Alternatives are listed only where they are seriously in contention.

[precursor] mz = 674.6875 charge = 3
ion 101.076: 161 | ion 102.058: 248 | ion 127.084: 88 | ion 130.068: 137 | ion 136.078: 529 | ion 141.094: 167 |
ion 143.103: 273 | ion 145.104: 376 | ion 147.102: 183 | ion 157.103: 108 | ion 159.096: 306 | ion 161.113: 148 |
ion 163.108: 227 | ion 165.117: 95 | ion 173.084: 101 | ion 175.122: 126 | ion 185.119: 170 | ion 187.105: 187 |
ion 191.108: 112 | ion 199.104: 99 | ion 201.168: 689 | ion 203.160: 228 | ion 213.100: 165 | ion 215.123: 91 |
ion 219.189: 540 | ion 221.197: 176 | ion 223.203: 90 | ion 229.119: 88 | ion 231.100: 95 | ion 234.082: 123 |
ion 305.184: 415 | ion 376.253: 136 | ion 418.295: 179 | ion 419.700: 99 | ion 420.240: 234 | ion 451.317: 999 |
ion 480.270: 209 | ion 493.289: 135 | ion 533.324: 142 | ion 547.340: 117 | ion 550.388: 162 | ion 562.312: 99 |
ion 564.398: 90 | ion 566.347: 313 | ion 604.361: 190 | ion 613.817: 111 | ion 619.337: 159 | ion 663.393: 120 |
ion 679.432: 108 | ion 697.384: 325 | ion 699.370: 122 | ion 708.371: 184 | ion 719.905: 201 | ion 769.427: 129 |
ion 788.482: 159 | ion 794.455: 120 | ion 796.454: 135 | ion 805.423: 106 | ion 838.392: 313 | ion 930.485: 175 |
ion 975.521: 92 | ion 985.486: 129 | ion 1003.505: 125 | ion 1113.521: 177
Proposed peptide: (+304.21)-M(+15.99)EQEFQLVMDK(+304.21), probability 0.99
Mods: an iTRAQ 8-plex tag on the N-terminus, oxidation on M1 and an iTRAQ 8-plex tag on K11
Formula: C74[13C]14H144N20[15N]2O27S2
Error: -0.8 ppm
Matched intensity: 18%
Backbone bonds with an ion: 6 of 10
Observed mass: 2021.041 Da
Annotation:
451.317: y1
566.347: y2
697.384: y3
796.454: y4
838.392: b4
1113.521: b6

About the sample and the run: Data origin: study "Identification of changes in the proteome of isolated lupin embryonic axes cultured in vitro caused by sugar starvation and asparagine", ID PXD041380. The study covers Lupinus albus and Lupinus mutabilis. Axes ground in liquid nitrogen, Tris buffer extraction, TCA/acetone precipitation, FASP digestion, iTRAQ 8plex labelling, pooled, high-pH reversed-phase fractionation (25 fractions), LC-MS/MS on Q Exactive. Experimental condition: material: embryonic axes; time: 96 h in vitro culture; medium: Heller medium. Enzyme: trypsin. Data were collected on Q Exactive.